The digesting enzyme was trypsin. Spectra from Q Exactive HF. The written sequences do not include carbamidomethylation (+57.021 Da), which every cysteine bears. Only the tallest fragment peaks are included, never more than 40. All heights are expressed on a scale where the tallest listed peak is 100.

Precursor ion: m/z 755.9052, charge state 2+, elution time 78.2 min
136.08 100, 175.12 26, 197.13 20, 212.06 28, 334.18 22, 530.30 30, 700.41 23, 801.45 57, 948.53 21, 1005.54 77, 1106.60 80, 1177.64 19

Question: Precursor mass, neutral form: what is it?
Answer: First m/z − 1.00728, then × 2: 1509.796 Da.

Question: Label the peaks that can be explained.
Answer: 175.12 (y_1) | 530.30 (y_6) | 700.41 (y_8) | 801.45 (y_9) | 948.53 (y_10) | 1005.54 (y_11) | 1106.60 (y_12) | 1177.64 (y_13) | 334.18 (b_3) | 136.08 (imm Y)

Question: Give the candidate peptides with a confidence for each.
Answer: VAYATGFTGLGVGAAR
Probability: 0.99

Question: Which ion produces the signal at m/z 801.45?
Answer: The signal at m/z 801.45 corresponds to y_9, namely the last 9 residues (TGLGVGAAR), charge 1+.

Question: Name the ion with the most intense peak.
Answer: The ion imm Y gives the peak at m/z 136.08; it corresponds to the immonium ion of tyrosine.

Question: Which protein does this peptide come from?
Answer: FAD-dependent oxidoreductase (F6W70_01855, A0AAD3X4I5, Microbacterium maritypicum), residues 379 to 394 (not unique: other genes encoding it, 3).

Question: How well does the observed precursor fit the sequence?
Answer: theoretical_mz=755.9043; error=+1.2 ppm.